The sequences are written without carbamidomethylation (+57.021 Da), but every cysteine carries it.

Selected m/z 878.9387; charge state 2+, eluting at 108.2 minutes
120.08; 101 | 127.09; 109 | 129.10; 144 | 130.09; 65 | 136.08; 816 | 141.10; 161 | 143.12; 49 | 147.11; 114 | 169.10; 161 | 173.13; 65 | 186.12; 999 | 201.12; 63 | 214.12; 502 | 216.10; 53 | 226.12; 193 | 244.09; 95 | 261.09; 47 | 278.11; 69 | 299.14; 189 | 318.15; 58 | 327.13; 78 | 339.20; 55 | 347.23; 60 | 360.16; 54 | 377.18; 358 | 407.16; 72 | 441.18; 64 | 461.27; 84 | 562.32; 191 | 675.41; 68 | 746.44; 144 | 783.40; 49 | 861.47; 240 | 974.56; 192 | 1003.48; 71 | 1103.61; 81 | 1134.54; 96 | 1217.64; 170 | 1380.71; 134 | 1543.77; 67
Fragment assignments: y1-H2O+ (129.10) | y1-NH3+ (130.09) | imm. Y (136.08) | y1+ (147.11) | SI-CO internal (173.13) | a2+ (186.12) | SI internal (201.12) | b2+ (214.12) | TN internal (216.10) | NE internal (244.09) | YN internal (278.11) | YY-CO internal (299.14) | YY internal (327.13) | y3+ (347.23) | b3-NH3+ (360.16) | b3+ (377.18) | YNE internal (407.16) | YYN internal (441.18) | y4+ (461.27) | y5+ (562.32) | y6+ (675.41) | y7+ (746.44) | y8+ (861.47) | y9+ (974.56) | y11+ (1217.64) | y12+ (1380.71) | y13+ (1543.77)
Assignment: NVYYNEIDALTNSIK
Confidence: near certain
Competing matches: none
PTMs: none | Molecular formula: C78H121N19O27 | Calculated mass: 1755.8679 Da | Observed mass: 1755.863 Da | Residues the ladder does not order: N1-V2, N5-E6, S13-I14

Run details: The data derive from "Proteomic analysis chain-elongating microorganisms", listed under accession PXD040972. The sample: organism: Clostridium kluyveri-dominated enrichment culture; material: cell pellet; medium: mineral medium. Digestion of the proteins employed trypsin. How were the spectra acquired? On Q Exactive, using HCD.